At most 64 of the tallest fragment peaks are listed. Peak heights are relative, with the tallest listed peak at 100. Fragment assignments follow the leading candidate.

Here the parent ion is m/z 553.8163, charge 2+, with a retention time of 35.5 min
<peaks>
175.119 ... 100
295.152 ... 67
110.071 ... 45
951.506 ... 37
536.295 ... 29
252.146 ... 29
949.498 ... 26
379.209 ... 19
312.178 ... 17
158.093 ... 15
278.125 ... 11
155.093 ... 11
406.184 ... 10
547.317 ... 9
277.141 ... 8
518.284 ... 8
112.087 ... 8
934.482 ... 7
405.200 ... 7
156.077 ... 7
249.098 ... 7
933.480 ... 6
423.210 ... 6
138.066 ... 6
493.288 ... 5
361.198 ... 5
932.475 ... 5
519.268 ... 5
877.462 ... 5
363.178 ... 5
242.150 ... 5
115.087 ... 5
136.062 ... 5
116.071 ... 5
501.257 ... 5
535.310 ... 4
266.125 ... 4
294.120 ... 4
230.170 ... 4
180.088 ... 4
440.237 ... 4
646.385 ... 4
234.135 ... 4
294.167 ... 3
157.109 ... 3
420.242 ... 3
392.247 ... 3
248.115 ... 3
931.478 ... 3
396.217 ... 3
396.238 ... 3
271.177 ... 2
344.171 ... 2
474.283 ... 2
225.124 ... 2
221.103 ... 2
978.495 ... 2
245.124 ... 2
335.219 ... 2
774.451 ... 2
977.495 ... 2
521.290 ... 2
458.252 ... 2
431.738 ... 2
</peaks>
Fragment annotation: 175.119 (y1), 547.317 (b3), 646.385 (b4), 774.451 (b5), 157.109 (y1-H2O), 158.093 (y1-NH3), 245.124 (y2-NH3), 112.087 (Imm-R-NH3)
First choice: (+304.21)-GGQVQASR (strong)
Modified residues: a TMTpro tag on the N-terminus
Chemical formula: C39[13C]7H80N14[15N]2O15
Intensity explained: 23%
Bonds covered: 4 of 7
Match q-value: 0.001
Observed mass: 1105.618 Da

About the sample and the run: Sample source (organism): Homo sapiens. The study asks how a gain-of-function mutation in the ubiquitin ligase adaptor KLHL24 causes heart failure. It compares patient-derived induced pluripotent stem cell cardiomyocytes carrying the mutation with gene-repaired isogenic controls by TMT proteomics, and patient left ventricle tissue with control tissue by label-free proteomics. Protein digestion was performed with trypsin. Instrument = Orbitrap Exploris 480; fragmentation = HCD.